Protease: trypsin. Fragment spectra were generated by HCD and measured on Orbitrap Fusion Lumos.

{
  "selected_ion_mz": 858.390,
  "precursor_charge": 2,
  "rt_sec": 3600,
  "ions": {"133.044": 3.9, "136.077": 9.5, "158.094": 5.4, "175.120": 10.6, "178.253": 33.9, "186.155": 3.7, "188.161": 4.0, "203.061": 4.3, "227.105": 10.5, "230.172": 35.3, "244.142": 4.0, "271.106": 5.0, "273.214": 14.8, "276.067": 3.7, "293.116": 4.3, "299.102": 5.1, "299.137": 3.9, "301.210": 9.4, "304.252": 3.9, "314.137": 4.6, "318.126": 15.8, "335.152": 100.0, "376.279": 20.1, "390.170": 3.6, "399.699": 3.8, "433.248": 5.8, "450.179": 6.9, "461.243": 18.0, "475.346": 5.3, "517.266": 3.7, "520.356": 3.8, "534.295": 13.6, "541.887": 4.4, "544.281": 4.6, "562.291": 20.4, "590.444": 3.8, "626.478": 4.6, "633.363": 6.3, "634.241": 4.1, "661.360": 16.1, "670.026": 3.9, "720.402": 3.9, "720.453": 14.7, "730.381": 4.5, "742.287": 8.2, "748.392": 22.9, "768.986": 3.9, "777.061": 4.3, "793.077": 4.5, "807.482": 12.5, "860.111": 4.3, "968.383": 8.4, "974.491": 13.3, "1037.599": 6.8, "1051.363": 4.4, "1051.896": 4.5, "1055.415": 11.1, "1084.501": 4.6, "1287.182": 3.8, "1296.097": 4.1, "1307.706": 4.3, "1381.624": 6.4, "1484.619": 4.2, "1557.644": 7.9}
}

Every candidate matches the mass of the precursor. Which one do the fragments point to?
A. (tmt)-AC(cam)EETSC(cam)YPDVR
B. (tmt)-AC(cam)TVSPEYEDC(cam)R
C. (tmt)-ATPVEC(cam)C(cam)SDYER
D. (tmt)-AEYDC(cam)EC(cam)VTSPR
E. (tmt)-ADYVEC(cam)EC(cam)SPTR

Choose B, (tmt)-AC(cam)TVSPEYEDC(cam)R. A count of matched b and y ions gives 3 for A, 13 for B, 2 for C, 2 for D and 2 for E.

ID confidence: near certain, 99%
Annotated peaks: 335.15 y2; 230.17 intact tag; 748.39 b5; 562.29 b3; 461.24 b2; 661.36 b4; 318.13 y2-NH3; 273.21 a1; 534.30 a3; 974.49 b7; 1055.42 y8; 175.12 y1; 227.11 int PE; 136.08 Imm-Y; 301.21 b1; 968.38 y7; 742.29 y5; 450.18 y3; 1381.62 b10; 633.36 a4; 433.25 a2; 158.09 y1-NH3; 314.14 int SPE; 544.28 b3-H2O; 730.38 b5-H2O; 293.12 int EY; 634.24 int PEYED; 133.04 Imm-C(cam); 720.40 a5; 276.07 int DC(cam); 390.17 int PEY